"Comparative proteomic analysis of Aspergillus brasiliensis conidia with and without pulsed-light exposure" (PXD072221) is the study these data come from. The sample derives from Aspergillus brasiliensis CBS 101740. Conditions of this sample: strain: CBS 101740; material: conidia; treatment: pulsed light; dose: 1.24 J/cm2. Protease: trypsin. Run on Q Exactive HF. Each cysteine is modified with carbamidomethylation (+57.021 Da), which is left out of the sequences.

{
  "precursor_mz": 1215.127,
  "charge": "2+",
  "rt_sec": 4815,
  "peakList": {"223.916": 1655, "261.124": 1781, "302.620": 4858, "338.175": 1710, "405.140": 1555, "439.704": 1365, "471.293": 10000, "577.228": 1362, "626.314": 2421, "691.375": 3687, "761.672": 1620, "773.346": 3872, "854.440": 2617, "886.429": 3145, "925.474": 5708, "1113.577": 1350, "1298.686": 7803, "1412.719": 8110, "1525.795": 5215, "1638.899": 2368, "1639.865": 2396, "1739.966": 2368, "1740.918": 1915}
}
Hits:
  ATQEM(+15.99)LTIINPYIAYGYPNLK (0.99)
Chemical formula: C112H173N25O33S
Matched intensity: 76%
Cleavages seen: 9 of 20
Protein: Ribosomal protein L30 ferredoxin-like fold domain-containing protein (ASPBRDRAFT_24561, A0A1L9UYV3)
Residues: 130-150
Annotation: 261.12 int. M(+15.99)L, 405.14 int. QEM(+15.99), 471.29 y4, 577.23 b5, 626.31 b6-CH4SO, 691.38 y6, 773.35 b7-H2O, 854.44 y7, 886.43 b8-H2O, 925.47 y8, 1298.69 y11, 1412.72 y12, 1525.80 y13, 1638.90 y14